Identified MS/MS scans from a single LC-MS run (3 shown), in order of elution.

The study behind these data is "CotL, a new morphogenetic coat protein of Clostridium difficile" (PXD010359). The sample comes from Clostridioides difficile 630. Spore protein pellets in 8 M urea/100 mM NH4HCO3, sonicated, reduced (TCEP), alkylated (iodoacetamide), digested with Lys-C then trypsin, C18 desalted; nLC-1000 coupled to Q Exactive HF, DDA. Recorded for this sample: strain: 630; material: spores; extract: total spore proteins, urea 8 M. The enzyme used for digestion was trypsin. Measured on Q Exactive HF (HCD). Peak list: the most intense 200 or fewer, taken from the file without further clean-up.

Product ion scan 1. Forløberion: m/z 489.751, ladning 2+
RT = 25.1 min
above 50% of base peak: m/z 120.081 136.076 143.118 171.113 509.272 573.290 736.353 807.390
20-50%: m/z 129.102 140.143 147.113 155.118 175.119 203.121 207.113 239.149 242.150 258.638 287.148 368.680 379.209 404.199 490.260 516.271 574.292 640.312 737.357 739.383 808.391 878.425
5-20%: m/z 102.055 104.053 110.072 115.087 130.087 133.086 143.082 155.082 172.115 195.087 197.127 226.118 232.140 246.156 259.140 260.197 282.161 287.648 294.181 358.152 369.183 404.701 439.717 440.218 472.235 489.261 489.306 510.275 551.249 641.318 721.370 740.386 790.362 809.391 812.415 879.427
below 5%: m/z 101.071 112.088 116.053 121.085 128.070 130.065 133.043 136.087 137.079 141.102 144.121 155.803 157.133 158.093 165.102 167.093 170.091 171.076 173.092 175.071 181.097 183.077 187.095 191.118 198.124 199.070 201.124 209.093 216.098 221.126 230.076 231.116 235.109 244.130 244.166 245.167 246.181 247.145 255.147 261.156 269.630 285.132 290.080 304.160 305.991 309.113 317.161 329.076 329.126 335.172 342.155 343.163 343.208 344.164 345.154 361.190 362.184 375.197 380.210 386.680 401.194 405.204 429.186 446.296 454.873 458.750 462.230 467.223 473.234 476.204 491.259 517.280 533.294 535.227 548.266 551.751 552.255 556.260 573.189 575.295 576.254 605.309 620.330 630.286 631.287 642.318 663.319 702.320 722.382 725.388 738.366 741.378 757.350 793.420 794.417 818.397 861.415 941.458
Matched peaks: 175.119 -> y1, 232.140 -> y2, 379.209 -> y3, 516.271 -> y4, 258.638 -> y4^2, 573.290 -> y5, 287.148 -> y5^2, 736.353 -> y6, 368.680 -> y6^2, 807.390 -> y7, 404.199 -> y7^2, 878.425 -> y8, 439.717 -> y8^2, 171.113 -> b2, 242.150 -> b3, 462.230 -> b5, 158.093 -> y1-NH3, 362.184 -> y3-NH3, 556.260 -> y5-NH3, 790.362 -> y7-NH3, 143.118 -> a2, 115.087 -> int(AA-CO), 143.082 -> int(AA), 167.093 -> int(GH-CO), 195.087 -> int(GH), 207.113 -> int(AY-CO), 235.109 -> int(AY), 342.155 -> int(GHF), 358.152 -> int(YGH), 429.186 -> int(AYGH), 110.072 -> imm H, 112.088 -> imm R-NH3, 120.081 -> imm F, 136.076 -> imm Y, 121.085 -> imm F+i, 137.079 -> imm Y+i, 144.121 -> a2+i, 172.115 -> b2+i, 259.140 -> y4^2+i, 287.648 -> y5^2+i, 369.183 -> y6^2+i, 380.210 -> y3+i, 404.701 -> y7^2+i, 405.204 -> y7^2+2i, 440.218 -> y8^2+i, 574.292 -> y5+i, 575.295 -> y5+2i, 737.357 -> y6+i, 738.366 -> y6+2i, 808.391 -> y7+i, 809.391 -> y7+2i, 879.427 -> y8+i
Proposed peptide: VAAYGHFGR with an M+1 precursor
Probability correct: 0.99

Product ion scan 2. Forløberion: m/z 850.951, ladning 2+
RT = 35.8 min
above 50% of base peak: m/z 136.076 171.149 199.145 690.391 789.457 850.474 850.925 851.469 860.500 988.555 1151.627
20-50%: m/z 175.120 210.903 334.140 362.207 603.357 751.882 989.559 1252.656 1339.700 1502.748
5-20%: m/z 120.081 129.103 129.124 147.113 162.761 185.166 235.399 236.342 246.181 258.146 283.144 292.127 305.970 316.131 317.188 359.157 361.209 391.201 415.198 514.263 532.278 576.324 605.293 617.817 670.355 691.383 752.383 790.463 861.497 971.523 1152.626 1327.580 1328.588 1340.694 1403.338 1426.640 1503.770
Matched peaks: 603.357 -> y7, 690.391 -> y8, 789.457 -> y9, 860.500 -> y10, 988.555 -> y11, 1151.627 -> y12, 576.324 -> y12^2, 1252.656 -> y13, 1339.700 -> y14, 670.355 -> y14^2, 1502.748 -> y15, 751.882 -> y15^2, 199.145 -> b2, 362.207 -> b3, 971.523 -> y11-NH3, 617.817 -> y13-H2O^2, 532.278 -> b5-H2O, 171.149 -> a2, 258.146 -> int(AVS), 136.076 -> imm Y, 752.383 -> y15^2+i, 790.463 -> y9+i, 861.497 -> y10+i, 989.559 -> y11+i, 1152.626 -> y12+i, 1340.694 -> y14+i
Proposed peptide: VVYSTYQAVSGSGVKGV
Probability correct: 0.90

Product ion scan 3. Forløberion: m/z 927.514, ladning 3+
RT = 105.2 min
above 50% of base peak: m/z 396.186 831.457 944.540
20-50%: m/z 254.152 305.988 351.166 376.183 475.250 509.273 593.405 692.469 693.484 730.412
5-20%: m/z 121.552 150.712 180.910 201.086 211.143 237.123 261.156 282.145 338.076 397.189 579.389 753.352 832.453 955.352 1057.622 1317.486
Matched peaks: 261.156 -> y2, 376.183 -> y3, 475.250 -> y4, 730.412 -> y7, 831.457 -> y8, 944.540 -> y9, 1057.622 -> y10, 593.405 -> b6, 692.469 -> b7, 201.086 -> int(AE), 211.143 -> int(LP), 832.453 -> y8+i
Proposed peptide: LGLPIVVLTN(+0.98)GESASAAEILTAAIVDNK
Probability correct: 0.90